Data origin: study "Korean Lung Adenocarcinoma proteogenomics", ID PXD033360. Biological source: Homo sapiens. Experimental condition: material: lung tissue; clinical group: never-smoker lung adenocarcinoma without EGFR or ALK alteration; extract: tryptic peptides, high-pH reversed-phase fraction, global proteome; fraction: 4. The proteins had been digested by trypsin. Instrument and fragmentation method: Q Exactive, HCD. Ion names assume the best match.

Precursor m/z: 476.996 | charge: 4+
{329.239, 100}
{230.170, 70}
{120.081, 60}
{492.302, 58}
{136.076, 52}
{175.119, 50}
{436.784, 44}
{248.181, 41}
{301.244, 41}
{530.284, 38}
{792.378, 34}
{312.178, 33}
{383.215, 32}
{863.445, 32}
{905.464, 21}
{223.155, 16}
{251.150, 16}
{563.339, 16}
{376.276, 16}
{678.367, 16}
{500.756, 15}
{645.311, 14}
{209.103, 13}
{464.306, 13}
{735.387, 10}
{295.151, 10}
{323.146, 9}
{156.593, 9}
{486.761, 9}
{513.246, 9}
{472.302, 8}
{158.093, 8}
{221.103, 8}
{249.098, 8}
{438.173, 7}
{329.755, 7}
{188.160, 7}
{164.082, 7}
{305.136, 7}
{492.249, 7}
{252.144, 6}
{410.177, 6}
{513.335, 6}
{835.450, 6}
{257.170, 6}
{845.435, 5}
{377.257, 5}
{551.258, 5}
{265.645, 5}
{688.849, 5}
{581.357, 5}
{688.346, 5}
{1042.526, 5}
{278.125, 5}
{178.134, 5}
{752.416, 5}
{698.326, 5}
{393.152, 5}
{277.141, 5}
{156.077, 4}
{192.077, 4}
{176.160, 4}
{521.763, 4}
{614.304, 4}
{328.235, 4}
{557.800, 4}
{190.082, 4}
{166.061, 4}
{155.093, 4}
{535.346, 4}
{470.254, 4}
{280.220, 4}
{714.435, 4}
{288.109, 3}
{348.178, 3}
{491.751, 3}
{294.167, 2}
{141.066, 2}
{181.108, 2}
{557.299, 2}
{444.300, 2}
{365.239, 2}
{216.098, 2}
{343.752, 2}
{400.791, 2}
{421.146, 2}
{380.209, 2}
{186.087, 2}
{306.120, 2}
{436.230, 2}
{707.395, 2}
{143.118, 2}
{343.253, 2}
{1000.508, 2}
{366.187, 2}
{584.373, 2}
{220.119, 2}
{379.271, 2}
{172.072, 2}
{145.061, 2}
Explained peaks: 175.119: y1, 312.178: y2, 156.593: y2 2+, 383.215: y3, 530.284: y4, 265.645: y4 2+, 645.311: y5, 792.378: y6, 905.464: y7, 1042.526: y8, 521.763: y8 2+, 348.178: y8 3+, 614.304: y10 2+, 329.239: b1, 492.302: b2, 563.339: b3, 678.367: b4, 735.387: b5, 863.445: b6, 1000.508: b7, 500.756: b7 2+, 557.299: b8 2+, 688.346: b10 2+, 158.093: y1-NH3, 294.167: y2-H2O, 295.151: y2-NH3, 366.187: y3-NH3, 698.326: y12-H2O 2+, 845.435: b6-H2O, 491.751: b7-H2O 2+, 301.244: a1, 464.306: a2, 535.346: a3, 707.395: a5, 835.450: a6, 181.108: internal AH-CO, 186.087: internal GQ, 209.103: internal AH, 223.155: internal HL-CO, 251.150: internal HL, 323.146: internal GQH, 436.230: internal GQHL, 438.173: internal N[+0.9840]GQH, 513.246: internal HLFD, 120.081: F immonium, 136.076: Y immonium, 230.170: intact tag, 688.849: b10 2+ M+1
Match: [+229.1629]-VYAN[+0.9840]GQHLFDFAHR
Match confidence: very high
Calculated monoisotopic mass: 1903.9532 Da
Cleavages seen: 13 of 13
Source protein: Galectin-4 (LGALS4, P56470)
Species: Homo sapiens
Measured neutral mass: 1903.955 Da